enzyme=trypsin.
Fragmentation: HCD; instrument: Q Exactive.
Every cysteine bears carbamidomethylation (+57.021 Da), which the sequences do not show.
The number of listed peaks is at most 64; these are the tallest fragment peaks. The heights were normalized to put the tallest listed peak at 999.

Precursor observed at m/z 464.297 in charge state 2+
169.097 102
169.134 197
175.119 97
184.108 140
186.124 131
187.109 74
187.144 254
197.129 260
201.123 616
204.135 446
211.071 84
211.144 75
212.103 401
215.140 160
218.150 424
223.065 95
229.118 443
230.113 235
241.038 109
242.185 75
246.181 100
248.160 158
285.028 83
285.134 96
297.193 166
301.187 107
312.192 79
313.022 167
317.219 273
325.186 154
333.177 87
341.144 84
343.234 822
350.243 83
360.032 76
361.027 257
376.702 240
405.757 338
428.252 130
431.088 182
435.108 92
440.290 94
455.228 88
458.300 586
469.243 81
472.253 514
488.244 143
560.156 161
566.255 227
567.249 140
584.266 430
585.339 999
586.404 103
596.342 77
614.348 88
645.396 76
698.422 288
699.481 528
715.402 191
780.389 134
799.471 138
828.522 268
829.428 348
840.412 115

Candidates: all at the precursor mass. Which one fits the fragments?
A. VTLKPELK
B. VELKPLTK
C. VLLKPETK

B - VELKPLTK. The b and y ion matches total 2 for A, 7 for B and 2 for C.

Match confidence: 99%
Fragment annotation:
201.123,a2
229.118,b2
248.160,y2
312.192,int PLT
343.234,y3-H2O
350.243,y6++
405.757,y7-H2O++
440.290,y4-H2O
458.300,y4
586.404,y5
699.481,y6
828.522,y7